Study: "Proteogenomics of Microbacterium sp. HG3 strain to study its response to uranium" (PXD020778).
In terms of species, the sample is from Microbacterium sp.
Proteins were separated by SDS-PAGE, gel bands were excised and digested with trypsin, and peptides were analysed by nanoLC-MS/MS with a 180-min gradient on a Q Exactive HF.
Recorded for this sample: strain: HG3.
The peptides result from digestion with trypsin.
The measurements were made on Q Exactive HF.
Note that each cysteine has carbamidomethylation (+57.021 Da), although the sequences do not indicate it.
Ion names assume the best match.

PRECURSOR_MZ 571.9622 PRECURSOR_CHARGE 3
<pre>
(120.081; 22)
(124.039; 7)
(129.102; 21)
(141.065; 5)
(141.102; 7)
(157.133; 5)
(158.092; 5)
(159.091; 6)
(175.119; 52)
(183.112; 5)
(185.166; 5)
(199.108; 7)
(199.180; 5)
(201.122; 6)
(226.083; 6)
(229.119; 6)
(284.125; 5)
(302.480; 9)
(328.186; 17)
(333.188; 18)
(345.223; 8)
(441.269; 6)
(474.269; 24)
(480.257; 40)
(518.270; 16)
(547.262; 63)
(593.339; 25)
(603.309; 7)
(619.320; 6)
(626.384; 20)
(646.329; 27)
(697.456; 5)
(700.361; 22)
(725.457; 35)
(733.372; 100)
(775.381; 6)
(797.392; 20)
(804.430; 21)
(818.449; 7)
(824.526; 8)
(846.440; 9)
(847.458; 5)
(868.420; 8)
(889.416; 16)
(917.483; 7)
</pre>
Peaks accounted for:
m/z 120.081: b2-NH3++
m/z 158.092: y1-NH3
m/z 175.119: y1
m/z 333.188: y3
m/z 480.257: y4
m/z 518.270: b4
m/z 593.339: y5
m/z 619.320: b5
m/z 733.372: b6
m/z 797.392: y7
m/z 804.430: y8-CH4SO
m/z 818.449: a7
m/z 846.440: b7
m/z 917.483: b8
Sequence: RVFDTNLAGM[Oxidation]LFSAR [0.99]
Calculated monoisotopic mass: 1712.8668 Da
Share of listed intensity explained: 48%
Precursor neutral mass: 1712.865 Da
Residues whose order the peaks leave open: R1-D4, G9-M10, S13-A14
Likely co-fragmented peptide: KGVDLLVVNEVGWER (3+, m/z 571.65): y4 547.262, b6 626.384, y5 646.329, b7 725.457, b8 824.526, y7 889.416